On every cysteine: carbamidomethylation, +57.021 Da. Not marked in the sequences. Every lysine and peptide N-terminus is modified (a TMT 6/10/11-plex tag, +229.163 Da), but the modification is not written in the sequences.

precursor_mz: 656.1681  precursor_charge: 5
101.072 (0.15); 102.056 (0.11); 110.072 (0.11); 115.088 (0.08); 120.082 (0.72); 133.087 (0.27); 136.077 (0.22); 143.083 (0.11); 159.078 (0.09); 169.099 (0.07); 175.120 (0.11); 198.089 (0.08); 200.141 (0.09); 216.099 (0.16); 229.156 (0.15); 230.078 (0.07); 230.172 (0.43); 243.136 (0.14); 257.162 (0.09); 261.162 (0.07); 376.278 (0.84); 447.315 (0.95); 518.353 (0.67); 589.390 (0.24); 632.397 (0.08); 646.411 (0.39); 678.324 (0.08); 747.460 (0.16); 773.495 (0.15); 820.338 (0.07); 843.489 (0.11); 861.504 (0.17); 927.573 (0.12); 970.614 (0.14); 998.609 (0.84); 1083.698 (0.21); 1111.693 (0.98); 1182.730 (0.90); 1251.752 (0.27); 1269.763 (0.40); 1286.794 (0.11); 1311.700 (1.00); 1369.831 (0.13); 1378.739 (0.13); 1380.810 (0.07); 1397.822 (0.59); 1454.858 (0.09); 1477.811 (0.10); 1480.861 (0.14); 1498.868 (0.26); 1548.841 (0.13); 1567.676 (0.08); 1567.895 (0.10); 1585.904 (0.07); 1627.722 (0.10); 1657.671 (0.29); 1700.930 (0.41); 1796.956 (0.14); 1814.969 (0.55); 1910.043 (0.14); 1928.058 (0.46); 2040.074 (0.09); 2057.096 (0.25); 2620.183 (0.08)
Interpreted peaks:
y(1) +K: 376.28
y(2) +A: 447.32
y(3) +A: 518.35
y(4) +A: 589.39
y(5) +G: 646.41
y(6) +T: 747.46
y(7) +N: 861.50
b(3) +GEK: 773.50
b(5) +PG: 927.57
b(6) +A: 998.61
b(7) +I: 1111.69
b(8) +A: 1182.73
b(9) +S: 1269.76
b(10) +Q: 1397.82
b(11) +T: 1498.87
b(12) +S: 1585.90
b(13) +D: 1700.93
b(14) +N: 1814.97
b(15) +L: 1928.06
b(16) +E: 2057.10
y(7)-H2O: 843.49
b(9)-H2O: 1251.75
b(11)-H2O: 1480.86
b(12)-H2O: 1567.90
b(14)-H2O: 1796.96
b(15)-H2O: 1910.04
b(16)-NH3: 2040.07
a(6): 970.61
a(7): 1083.70
a(10): 1369.83
int(AA-CO): 115.09
int(AA): 143.08
int(AS): 159.08
int(SQ-H2O): 198.09
int(SQ): 216.10
int(DN): 230.08
int(LE): 243.14
int(LF): 261.16
immonium Q: 101.07
immonium E: 102.06
immonium F: 120.08
tag ion: 230.17
Ranking:
1. GEKPGAIASQTSDNLELFVNTGAAAK [near certain]
Modifications: only the fixed ones
Calculated mass: 3275.7970 Da
Precursor error: +2.2 ppm
Matched intensity: 79%
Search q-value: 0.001
Residues the ladder does not order: G1-K3, P4-G5, L17-V19

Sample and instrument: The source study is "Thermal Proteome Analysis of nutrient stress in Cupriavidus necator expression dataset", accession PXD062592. Organism: Cupriavidus necator H16. The sample: strain: H16; material: cells. The proteins had been digested by trypsin. For these measurements the instrument was Q Exactive. Fragment peaks have been charge-reduced to 1+ wherever their charge could be determined.